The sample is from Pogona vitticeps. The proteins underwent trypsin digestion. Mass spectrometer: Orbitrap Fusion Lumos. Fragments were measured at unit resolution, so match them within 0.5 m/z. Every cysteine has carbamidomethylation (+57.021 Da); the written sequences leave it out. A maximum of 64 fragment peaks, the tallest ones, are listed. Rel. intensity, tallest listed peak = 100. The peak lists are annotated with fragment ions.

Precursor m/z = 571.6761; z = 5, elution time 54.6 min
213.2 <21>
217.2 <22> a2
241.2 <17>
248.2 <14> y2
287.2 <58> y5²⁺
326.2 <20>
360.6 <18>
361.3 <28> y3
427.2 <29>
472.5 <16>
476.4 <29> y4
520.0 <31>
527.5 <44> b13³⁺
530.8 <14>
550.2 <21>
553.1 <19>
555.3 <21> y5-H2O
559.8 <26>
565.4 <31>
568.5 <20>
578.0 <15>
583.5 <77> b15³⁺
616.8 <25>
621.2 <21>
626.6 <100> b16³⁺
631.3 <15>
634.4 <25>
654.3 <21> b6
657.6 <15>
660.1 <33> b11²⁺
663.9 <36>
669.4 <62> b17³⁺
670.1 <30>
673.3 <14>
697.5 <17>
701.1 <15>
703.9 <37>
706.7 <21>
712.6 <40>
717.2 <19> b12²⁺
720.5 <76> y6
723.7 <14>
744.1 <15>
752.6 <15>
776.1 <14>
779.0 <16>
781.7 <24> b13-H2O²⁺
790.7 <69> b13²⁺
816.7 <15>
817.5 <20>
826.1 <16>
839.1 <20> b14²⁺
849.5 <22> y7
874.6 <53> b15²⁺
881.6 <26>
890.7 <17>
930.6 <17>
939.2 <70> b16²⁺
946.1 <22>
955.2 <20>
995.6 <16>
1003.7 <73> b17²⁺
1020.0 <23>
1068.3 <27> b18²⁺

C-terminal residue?
K = lysine.

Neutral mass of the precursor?
Neutral mass = 5 × (m/z − 1.00728) = 2853.344 Da.

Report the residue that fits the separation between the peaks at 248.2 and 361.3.
Difference 113.1, in line with leucine or isoleucine (L/I) (residue mass 113.1).

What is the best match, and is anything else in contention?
{"PFGNTHNKYKMNFPAEEEFPDLTK": "99%"}

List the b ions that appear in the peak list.
b6, b11, b12, b13, b14, b15, b16, b17 and b18.

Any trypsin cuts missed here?
n = 2; after K8 and K10.

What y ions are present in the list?
y2, y3, y4, y5, y6 and y7.